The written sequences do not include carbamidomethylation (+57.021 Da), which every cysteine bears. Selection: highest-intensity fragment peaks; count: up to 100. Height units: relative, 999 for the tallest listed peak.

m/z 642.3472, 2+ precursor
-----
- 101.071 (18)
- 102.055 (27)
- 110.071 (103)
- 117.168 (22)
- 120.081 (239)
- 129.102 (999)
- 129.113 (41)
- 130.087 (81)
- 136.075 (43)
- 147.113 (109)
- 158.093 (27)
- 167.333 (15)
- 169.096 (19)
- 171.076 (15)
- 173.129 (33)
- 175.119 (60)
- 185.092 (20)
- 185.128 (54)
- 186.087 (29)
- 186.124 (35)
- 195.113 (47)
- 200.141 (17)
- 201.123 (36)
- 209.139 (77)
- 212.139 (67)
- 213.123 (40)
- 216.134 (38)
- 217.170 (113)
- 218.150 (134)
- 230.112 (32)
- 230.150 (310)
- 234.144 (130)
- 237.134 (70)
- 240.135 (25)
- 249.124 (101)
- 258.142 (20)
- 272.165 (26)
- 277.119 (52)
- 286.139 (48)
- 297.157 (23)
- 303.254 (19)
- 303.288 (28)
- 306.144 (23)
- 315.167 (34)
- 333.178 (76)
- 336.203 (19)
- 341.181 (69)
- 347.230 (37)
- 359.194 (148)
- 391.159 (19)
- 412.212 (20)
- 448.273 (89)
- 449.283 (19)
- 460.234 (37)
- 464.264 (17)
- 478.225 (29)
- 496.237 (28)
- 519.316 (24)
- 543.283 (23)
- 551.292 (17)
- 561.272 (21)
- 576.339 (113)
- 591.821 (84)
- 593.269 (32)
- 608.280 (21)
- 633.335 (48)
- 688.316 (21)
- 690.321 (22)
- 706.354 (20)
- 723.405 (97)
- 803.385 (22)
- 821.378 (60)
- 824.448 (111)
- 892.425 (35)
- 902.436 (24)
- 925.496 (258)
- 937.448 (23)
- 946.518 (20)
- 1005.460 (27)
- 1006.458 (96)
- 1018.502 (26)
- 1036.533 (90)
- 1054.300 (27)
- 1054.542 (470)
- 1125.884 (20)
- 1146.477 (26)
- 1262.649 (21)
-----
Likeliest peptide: TKETTFGATLSK
Assignment confidence: 0.99
Other candidates: none found
Modified residues: none; Precursor mass error: +2.3 ppm; Observed mass: 1282.680 Da
Annotated peaks: 129.102 y1-H2O, 1054.542 y10, 230.150 b2, 925.496 y9, 120.081 immonium F, 359.194 b3, 234.144 y2, 576.339 y6, 824.448 y8, 147.113 y1, 249.124 int. TF, 723.405 y7, 1036.533 y10-H2O, 448.273 y4, 591.821 y11++, 130.087 y1-NH3, 341.181 b3-H2O, 212.139 b2-H2O, 633.335 parent-H2O++, 213.123 b2-NH3, 216.134 y2-H2O, 460.234 b4, 347.230 y3, 201.123 int. LS, 173.129 int. LS-CO, 230.112 int. GAT, 102.055 immonium E, 240.135 int. KE-H2O, 519.316 y5, 543.283 b5-H2O, 306.144 int. TFG, 937.448 b9, 258.142 int. KE
Apparently also in the isolation window: HVVQSISTQQEKETIAK (3+), giving 218.150 y2, 237.134 b2, 336.203 b3, 464.264 b4, 551.292 b5, 946.518 y8

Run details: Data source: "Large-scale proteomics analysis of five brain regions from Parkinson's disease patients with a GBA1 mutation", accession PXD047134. Sample origin: Homo sapiens. Recorded for this sample: material: brain tissue; clinical group: control. The peptides result from digestion with trypsin. Acquired on Q Exactive HF with HCD.